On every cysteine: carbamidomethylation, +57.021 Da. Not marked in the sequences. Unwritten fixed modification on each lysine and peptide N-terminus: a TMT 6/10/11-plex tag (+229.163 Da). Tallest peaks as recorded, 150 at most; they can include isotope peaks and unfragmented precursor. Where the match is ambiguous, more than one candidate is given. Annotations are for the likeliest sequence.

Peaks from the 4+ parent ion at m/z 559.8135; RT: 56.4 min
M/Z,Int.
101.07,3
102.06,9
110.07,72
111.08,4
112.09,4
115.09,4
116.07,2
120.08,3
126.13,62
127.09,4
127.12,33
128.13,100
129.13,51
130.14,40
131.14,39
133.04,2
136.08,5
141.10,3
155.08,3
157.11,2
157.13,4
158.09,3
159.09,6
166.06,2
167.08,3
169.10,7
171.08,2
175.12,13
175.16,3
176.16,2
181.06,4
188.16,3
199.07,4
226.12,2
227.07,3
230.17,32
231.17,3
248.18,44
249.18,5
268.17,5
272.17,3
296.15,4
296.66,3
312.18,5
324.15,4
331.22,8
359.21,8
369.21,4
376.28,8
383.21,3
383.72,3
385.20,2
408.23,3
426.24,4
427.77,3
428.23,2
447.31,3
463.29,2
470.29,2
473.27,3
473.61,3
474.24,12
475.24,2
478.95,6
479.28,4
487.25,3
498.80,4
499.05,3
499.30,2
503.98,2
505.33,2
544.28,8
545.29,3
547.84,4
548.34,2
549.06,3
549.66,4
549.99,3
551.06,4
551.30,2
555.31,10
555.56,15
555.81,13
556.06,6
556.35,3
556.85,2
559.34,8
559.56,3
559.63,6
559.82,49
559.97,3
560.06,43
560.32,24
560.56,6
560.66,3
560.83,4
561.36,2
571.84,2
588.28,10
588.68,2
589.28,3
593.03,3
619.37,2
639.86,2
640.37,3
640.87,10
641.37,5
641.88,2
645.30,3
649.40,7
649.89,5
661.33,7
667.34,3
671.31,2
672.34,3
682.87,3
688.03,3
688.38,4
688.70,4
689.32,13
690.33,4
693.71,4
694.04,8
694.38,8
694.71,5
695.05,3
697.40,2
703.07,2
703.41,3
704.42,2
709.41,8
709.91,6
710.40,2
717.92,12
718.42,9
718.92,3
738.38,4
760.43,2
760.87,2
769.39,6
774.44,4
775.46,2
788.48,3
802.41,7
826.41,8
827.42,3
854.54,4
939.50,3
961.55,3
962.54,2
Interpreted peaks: {"175.12": "y1 +R", "272.17": "y2 +P", "854.54": "y5 +PQK", "427.77": "y5^2", "556.35": "y7^2 +TR", "717.92": "y9^2 +HW", "478.95": "y9^3", "359.21": "b1 +E", "474.24": "b2 +D", "588.28": "b3 +N", "689.32": "b4 +T", "802.41": "b5 +I", "688.03": "b13^3", "157.11": "y1-18", "158.09": "y1-17", "547.84": "y7-17^2", "640.87": "y8-17^2", "709.41": "y9-17^2", "671.31": "b4-18", "331.22": "a1", "661.33": "a4", "555.31": "parent-18^4", "555.56": "parent-17^4", "226.12": "internal-PQ", "296.15": "internal-HW-28", "324.15": "internal-HW", "101.07": "immonium Q", "102.06": "immonium E", "110.07": "immonium H", "112.09": "immonium R-17", "159.09": "immonium W", "230.17": "cleaved tag", "126.13": "reporter", "127.12": "reporter", "128.13": "reporter", "129.13": "reporter", "130.14": "reporter", "131.14": "reporter", "111.08": "immonium H isotope", "231.17": "cleaved tag isotope", "475.24": "b2 isotope", "479.28": "y9^3 isotope", "548.34": "y7-17^2 isotope", "555.81": "parent-17^4 isotope", "556.06": "parent-17^4 2nd isotope", "589.28": "b3 isotope", "641.37": "y8-17^2 isotope", "641.88": "y8-17^2 2nd isotope", "690.33": "b4 isotope", "709.91": "y9-17^2 isotope", "710.40": "y9-17^2 2nd isotope", "718.42": "y9^2 isotope", "718.92": "y9^2 2nd isotope"}
Candidate peptides:
- EDNTIHWTRPQKPR, very strong, 99%
Modifications: only the fixed ones
Elemental formula: C93[13C]8H160N28[15N]2O27
Calculated monoisotopic mass: 2235.2278 Da
Bond coverage: 9 of 13
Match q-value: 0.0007

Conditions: Species sampled: Bos taurus. Naturally occurring bovine mastitis was studied by quantifying milk and serum proteome changes in healthy cows, cows with subclinical mastitis and cows with clinical mastitis. Samples from individual cows were TMT sixplex labelled together with a pooled internal standard and analysed by shotgun LC-MS/MS; these runs are the serum sets. Sample details: material: serum. The peptides come from proteins digested with trypsin. Instrument | Q Exactive.